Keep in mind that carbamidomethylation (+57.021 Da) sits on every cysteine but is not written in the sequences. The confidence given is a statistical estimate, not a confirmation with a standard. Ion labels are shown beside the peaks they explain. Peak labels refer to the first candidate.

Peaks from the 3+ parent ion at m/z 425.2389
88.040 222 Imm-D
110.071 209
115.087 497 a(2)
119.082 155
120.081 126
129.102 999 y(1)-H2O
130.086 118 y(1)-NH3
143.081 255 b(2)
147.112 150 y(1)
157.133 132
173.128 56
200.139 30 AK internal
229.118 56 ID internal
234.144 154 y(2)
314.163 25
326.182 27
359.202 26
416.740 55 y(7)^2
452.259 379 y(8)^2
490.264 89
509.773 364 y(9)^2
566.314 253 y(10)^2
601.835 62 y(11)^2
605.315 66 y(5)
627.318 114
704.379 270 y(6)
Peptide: AAIDAKVEELSK
Conf.: 0.99
Competing matches: none
Monoisotopic mass: 1272.6925 Da
Protein match: Chaperone protein DnaK (dnaK, Q88DU2)
Position in protein: 582-593
Neutral mass: 1272.695 Da
Order not shown by the fragments: E8-L10

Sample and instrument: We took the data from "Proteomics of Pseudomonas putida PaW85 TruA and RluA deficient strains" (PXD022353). The sample derives from Pseudomonas putida KT2440. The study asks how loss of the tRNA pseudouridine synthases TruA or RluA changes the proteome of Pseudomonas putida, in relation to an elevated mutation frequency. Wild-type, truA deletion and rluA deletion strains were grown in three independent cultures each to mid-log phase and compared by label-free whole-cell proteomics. Conditions of this sample: strain: PaW85 (KT2440 isogenic); material: whole cells; genotype: truA deletion; medium: M9 glucose + casamino acids; time: mid-log phase. Proteolysis was carried out with trypsin. Spectra from LTQ Orbitrap XL.